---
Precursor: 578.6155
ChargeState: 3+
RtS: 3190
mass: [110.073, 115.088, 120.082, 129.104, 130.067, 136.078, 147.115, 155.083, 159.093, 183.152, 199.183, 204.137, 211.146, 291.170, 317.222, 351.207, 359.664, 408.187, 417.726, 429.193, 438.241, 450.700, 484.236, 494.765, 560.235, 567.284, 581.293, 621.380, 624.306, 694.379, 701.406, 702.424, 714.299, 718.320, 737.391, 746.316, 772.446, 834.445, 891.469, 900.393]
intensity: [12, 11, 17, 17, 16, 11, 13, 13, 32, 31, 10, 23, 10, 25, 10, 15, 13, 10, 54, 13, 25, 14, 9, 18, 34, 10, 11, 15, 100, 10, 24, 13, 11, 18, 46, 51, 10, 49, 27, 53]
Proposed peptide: AGYHMWPGPLGEFSGK (0.99)
PTMs: none | Elemental formula: C81H112N20O21S | Theoretical neutral mass: 1732.8032 Da | Mass error: +12.4 ppm | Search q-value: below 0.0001
Fragment matches:
110.073 → immonium H
120.082 → immonium F
129.104 → y1-H2O
136.078 → immonium Y
147.115 → y1
155.083 → internal PG
159.093 → immonium W
183.152 → internal PL-CO
204.137 → y2
211.146 → internal PL
291.170 → y3
417.726 → y8^2
429.193 → b4
438.241 → y4
450.700 → b8^2
494.765 → y10^2
560.235 → b5
567.284 → y5
624.306 → y6
718.320 → a6
737.391 → y7
746.316 → b6
834.445 → y8
891.469 → y9
900.393 → b8

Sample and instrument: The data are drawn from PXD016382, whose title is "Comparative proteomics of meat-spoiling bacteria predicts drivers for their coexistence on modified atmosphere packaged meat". Experimental condition: material: bacterial cells; medium: meat simulation medium; time: exponential growth phase. Enzymatic digestion was performed using trypsin. Peptides were fragmented with HCD and the spectra were recorded on Q Exactive HF-X.